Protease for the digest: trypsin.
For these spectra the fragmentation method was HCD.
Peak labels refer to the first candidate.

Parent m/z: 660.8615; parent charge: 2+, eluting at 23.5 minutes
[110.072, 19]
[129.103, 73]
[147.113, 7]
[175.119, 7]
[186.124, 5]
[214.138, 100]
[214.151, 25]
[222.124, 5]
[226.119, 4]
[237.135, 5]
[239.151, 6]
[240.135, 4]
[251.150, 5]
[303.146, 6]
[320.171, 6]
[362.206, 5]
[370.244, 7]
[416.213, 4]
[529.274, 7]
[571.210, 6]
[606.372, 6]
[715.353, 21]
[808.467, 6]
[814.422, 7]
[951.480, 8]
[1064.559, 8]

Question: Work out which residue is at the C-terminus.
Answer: K (lysine).

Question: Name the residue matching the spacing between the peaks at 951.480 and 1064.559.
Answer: Gap of 113.079 observed, consistent with residue mass 113.084 for leucine or isoleucine (L/I).

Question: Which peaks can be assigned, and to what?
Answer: 147.113 (y1 +K), 529.274 (y5), 715.353 (y6 +W), 814.422 (y7 +V), 951.480 (y8 +H), 1064.559 (y9 +I), 370.244 (b3 +KQI), 606.372 (b5 +HV), 129.103 (y1-H2O), 239.151 (b2-H2O), 240.135 (b2-NH3), 110.072 (immonium H)

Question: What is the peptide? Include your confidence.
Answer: {"KQIHVWSGHTK": "99%"}

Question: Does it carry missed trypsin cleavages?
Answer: 1 in total, after K1.